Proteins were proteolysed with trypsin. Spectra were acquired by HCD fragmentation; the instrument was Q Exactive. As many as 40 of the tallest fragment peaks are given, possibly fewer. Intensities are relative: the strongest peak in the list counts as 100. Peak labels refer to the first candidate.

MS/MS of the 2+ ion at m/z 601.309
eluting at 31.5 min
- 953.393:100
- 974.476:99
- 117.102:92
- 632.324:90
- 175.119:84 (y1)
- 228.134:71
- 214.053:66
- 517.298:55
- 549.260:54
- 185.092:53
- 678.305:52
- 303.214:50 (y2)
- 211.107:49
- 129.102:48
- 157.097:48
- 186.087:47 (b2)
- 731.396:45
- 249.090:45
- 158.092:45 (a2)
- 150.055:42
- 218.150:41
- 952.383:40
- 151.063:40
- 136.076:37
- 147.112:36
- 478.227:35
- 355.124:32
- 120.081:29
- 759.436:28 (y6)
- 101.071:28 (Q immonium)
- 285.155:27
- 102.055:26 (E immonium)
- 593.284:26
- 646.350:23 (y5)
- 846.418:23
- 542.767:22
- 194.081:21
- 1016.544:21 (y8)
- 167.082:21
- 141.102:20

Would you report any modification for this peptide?
Negative.

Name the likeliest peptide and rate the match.
NAEQLLDDKR
Estimated probability: 90%
Could also be: -

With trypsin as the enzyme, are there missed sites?
1, namely after K9.

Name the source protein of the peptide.
EG:95B7.9 protein (Dmel\CG2701, O76912), residues 558 to 567.

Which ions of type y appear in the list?
y1, y2, y5, y6 and y8.

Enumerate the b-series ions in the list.
b2.